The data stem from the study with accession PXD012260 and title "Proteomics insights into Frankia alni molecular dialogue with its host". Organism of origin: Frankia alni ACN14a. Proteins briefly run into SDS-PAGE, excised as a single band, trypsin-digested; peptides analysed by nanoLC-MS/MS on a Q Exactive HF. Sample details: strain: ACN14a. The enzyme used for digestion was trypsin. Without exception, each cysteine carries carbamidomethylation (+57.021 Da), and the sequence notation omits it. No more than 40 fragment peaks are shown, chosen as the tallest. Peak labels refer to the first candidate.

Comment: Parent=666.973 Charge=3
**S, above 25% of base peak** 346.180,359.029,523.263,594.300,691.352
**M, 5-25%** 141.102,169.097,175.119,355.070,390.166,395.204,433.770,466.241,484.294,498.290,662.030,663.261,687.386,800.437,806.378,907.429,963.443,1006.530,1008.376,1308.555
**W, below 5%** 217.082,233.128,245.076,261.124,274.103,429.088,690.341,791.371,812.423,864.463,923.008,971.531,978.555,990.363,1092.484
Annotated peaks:
y1 +R: 175.119
y3 +YG: 395.204
y4 +A: 466.241
y5 +G: 523.263
y6 +A: 594.300
y7 +P: 691.352
y7(2+): 346.180
y8 +D: 806.378
y9 +T: 907.429
b6: 690.341
b9 +TGD: 963.443
b10 +E: 1092.484
b12 +TD: 1308.555
int(PA-28): 141.102
int(PA): 169.097
int(TD): 217.082
int(PY-28): 233.128
int(DE): 245.076
int(PY): 261.124
int(TGD): 274.103
int(PYE): 390.166
int(PYETGD): 663.261
Match: ATKPYETGDETDPAGAYGR
P(correct): 0.99
PTMs: none
Chemical formula: C85H127N23O33
Share of listed intensity explained: 68%
Cleavages seen: 10 of 18
Protein's organism: Frankia alni
Measured neutral mass: 1997.897 Da